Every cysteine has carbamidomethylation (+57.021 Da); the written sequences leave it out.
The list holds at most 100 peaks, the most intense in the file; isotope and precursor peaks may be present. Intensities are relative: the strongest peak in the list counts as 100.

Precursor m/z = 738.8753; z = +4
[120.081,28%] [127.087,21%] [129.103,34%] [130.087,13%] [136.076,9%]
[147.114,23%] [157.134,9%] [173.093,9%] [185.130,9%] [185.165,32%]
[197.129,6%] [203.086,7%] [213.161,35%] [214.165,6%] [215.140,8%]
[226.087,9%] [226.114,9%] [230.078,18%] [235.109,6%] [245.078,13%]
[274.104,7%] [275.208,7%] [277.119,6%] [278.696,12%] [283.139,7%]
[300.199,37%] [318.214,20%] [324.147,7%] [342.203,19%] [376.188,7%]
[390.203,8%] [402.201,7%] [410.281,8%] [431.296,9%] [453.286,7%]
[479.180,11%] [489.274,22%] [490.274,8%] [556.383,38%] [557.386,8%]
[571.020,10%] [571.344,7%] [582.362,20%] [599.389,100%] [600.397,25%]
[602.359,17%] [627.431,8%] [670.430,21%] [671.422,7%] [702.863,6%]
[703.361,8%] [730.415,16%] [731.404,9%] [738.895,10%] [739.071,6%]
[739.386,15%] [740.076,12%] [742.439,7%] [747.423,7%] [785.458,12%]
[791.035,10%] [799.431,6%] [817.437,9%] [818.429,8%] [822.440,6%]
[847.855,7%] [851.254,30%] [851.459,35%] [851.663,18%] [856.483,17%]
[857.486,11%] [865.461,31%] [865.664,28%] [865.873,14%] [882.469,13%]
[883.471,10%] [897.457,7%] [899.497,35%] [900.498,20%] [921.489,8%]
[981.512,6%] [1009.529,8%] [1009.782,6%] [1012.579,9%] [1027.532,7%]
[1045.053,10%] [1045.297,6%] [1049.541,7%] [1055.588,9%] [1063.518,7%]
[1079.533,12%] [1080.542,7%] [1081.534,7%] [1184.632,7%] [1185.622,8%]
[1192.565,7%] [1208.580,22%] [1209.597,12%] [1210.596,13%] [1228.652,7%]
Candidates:
1. IVEFLQSFDEITAMTGDGVNDAPALK[+43.0058]K, 0.90
Mods: carbamylation on K26
Molecular formula: C130H206N32O44S
Matched intensity: 57%
Fragment annotation: y5 = 599.39 | y5(2+) = 300.20 | y8 = 899.50 | b2 = 213.16 | y1-H2O = 129.10 | a2 = 185.17 | F immonium = 120.08 | y5 iso1 = 600.40 | y1 = 147.11 | b4 = 489.27 | b10 = 1208.58 | y6 = 670.43 | y2 = 318.21 | y8 iso1 = 900.50 | y5-NH3 = 582.36 | b3 = 342.20 | internal ND = 230.08 | b5 = 602.36 | b6 = 730.42 | internal DE = 245.08 | y12-NH3 = 1210.60 | y1-NH3 = 130.09 | y8-NH3 = 882.47 | y7 = 785.46 | b9 = 1079.53 | internal SFDE = 479.18 | y8-NH3 iso1 = 883.47 | b7 = 817.44 | internal AL-CO = 157.13 | internal AL = 185.13 | internal TA = 173.09 | y10 = 1055.59 | y3 = 431.30 | b4 iso1 = 490.27 | internal EFL = 390.20 | internal IT = 215.14 | internal PALK[+43.0058] = 453.29 | internal TGD = 274.10 | internal VEF = 376.19 | b9 iso1 = 1080.54 | internal AM = 203.09 | b2 iso1 = 214.17 | internal SF = 235.11 | b7-H2O = 799.43 | internal IT-H2O = 197.13 | internal EF = 277.12

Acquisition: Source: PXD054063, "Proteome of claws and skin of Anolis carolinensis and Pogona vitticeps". Species listed for the study: Anolis carolinensis and Pogona vitticeps. Recorded for this sample: material: back skin. enzyme=trypsin. Which instrument and fragmentation? Orbitrap Exploris 480 and HCD.